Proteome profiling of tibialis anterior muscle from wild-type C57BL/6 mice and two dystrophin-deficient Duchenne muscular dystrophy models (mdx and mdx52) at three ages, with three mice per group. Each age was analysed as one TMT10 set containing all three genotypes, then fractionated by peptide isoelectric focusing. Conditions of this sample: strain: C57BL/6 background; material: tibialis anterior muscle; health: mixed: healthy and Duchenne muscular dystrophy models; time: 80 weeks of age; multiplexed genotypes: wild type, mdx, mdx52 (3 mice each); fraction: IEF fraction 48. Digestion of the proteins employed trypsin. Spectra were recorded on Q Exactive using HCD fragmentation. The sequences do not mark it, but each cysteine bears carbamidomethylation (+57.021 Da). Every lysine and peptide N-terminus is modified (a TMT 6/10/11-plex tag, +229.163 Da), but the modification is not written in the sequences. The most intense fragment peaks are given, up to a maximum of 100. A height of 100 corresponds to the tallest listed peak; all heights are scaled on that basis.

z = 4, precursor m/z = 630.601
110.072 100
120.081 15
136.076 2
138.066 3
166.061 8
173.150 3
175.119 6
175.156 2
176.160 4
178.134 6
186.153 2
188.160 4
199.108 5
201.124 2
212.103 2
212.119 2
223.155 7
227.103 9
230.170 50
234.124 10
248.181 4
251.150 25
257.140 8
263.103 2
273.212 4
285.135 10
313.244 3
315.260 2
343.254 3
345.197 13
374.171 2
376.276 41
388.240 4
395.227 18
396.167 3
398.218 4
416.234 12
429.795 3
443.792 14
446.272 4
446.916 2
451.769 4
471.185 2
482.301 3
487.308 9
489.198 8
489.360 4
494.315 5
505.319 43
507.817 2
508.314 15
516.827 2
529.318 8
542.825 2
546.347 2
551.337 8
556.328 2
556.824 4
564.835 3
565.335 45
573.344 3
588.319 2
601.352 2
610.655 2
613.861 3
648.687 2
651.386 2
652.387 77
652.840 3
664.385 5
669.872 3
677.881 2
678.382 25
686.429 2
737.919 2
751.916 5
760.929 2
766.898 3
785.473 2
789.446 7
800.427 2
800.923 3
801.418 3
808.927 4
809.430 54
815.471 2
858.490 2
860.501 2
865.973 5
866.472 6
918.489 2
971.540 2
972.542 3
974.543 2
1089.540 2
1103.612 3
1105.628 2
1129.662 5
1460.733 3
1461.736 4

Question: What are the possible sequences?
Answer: DAIKENPEFDLHFEK, probability 99%

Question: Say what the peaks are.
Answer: y1 at 376.28; y2 at 505.32; y3 at 652.39; y4 at 789.45; y4^2+ at 395.23; y5^2+ at 451.77; b1 at 345.20; b2 at 416.23; b3 at 529.32; b4^2+ at 443.79; b5^2+ at 508.31; b6 at 1129.66; b6^2+ at 565.34; b7^2+ at 613.86; b8^2+ at 678.38; b9^2+ at 751.92; b10^2+ at 809.43; b11^2+ at 865.97; y2-18 at 487.31; b6-18^2+ at 556.33; b6-17^2+ at 556.82; b8-17^2+ at 669.87; b10-18^2+ at 800.43; b10-17^2+ at 800.92; a2 at 388.24; internal PE-28 at 199.11; internal NP at 212.10; internal LH-28 at 223.16; internal PE at 227.10; internal LH at 251.15; internal HF-28 at 257.14; internal FD at 263.10; internal HF at 285.14; internal PEF at 374.17; internal LHF at 398.22; internal PEFD at 489.20; internal KEN at 601.35; H immonium at 110.07; F immonium at 120.08; intact tag at 230.17; b10-17^2+ M+1 at 801.42; b11^2+ M+1 at 866.47
Likely co-fragmented peptide: LTELEATVR, 2+, precursor 630.87. Ions: y1 at 175.12; y4 at 446.27; b3 at 573.34; b4 at 686.43; b5 at 815.47; y8 at 918.49